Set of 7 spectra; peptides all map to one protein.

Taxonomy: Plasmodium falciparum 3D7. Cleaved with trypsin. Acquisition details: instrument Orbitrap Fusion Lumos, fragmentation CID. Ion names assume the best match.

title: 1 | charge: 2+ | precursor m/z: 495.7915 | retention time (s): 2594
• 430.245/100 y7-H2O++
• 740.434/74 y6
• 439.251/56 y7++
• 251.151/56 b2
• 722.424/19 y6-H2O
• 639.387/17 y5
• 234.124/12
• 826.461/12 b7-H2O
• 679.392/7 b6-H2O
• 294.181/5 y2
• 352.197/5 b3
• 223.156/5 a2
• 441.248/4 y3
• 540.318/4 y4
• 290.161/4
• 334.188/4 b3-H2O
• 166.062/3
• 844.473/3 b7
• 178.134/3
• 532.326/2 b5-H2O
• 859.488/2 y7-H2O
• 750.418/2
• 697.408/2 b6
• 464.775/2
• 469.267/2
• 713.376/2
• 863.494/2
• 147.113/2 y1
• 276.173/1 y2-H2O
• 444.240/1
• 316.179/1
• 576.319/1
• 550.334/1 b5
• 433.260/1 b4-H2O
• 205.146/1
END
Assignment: IHTVVFFK
ID confidence: very high, 99%

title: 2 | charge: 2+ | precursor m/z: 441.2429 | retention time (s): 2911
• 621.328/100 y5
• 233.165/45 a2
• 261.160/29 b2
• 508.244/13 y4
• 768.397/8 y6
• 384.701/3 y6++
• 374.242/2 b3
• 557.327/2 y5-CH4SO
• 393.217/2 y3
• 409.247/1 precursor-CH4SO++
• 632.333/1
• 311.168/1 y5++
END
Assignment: LFIDM[Oxidation]VK
ID confidence: very high, 99%

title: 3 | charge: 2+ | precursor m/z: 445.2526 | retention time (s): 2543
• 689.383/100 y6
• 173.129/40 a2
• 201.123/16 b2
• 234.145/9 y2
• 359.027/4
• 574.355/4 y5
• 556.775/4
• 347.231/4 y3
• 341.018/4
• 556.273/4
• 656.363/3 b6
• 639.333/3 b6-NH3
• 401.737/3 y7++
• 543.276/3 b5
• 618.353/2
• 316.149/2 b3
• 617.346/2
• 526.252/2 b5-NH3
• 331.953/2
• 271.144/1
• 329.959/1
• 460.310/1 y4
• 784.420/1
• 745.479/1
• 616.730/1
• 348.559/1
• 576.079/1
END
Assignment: SIDNILSK
ID confidence: very high, 99%

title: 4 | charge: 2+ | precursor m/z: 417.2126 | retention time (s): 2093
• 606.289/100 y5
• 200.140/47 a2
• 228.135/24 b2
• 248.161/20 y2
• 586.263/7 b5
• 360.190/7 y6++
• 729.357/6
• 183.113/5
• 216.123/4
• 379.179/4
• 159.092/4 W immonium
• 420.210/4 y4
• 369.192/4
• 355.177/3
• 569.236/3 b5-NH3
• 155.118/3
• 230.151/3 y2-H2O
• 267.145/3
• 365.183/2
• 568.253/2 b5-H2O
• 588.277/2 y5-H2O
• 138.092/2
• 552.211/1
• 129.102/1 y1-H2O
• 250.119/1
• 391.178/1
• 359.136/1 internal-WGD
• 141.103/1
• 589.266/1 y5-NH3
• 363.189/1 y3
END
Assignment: NLWGDTK
ID confidence: very high, 99%

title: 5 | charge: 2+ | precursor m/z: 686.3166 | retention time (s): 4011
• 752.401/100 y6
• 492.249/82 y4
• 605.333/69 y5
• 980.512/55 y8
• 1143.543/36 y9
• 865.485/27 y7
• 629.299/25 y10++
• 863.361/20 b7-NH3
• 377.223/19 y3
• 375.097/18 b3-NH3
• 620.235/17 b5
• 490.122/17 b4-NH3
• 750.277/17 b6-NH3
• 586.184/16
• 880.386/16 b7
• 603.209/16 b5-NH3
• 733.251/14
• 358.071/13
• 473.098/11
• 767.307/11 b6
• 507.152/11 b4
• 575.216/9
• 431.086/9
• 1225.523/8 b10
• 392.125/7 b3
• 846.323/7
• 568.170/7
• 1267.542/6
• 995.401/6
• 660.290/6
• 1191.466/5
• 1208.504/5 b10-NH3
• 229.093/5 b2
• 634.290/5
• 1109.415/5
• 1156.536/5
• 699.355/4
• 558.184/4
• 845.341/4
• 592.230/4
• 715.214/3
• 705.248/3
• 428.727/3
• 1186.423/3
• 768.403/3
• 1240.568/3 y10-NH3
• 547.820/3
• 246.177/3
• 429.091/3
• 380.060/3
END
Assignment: NNM[Dioxidation]DLFIDMVK
ID confidence: high, 90%

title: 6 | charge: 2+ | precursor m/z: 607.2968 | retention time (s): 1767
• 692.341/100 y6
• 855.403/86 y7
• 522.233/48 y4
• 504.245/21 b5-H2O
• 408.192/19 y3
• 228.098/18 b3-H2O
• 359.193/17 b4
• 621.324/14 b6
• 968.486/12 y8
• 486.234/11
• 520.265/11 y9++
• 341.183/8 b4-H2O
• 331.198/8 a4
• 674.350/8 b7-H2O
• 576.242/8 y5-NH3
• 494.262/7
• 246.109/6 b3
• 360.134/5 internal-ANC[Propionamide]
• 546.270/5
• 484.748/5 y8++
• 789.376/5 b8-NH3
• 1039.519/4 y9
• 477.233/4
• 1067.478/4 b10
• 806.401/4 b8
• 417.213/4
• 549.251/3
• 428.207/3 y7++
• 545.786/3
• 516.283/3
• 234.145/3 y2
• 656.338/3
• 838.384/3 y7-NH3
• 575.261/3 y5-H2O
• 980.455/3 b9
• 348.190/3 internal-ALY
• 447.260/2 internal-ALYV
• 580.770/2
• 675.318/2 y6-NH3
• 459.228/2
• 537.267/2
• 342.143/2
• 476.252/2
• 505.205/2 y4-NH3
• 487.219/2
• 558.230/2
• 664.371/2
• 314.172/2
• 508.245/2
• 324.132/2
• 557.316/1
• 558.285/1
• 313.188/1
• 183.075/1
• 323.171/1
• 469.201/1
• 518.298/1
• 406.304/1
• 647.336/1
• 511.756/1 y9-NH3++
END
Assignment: SSALYVANC[Propionamide]SK
ID confidence: high, 90%

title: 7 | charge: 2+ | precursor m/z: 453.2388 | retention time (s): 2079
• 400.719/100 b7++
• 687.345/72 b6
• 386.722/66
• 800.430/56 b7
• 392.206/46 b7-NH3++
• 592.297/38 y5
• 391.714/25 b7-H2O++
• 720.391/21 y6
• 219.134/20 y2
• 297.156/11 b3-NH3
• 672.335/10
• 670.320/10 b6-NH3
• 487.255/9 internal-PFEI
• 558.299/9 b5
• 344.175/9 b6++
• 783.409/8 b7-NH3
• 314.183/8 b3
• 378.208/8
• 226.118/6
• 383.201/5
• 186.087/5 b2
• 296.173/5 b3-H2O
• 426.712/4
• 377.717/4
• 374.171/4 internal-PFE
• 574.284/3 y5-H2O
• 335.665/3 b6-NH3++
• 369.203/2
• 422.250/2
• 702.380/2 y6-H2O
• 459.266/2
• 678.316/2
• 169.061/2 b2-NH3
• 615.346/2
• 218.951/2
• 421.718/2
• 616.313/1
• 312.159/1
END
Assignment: ANKPFEIS
ID confidence: very high, 98%

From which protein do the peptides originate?
Serine-repeat antigen protein 6 (SERA6, Q9TY96).

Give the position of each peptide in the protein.
SIDNILSK (383-390), ANKPFEIS (395-402), SSALYVANCSK (667-677), NLWGDTK (729-735), NNMDLFIDMVK (761-771), LFIDMVK (765-771), IHTVVFFK (862-869).

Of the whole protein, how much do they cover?
Coverage 5% (53/1031 residues).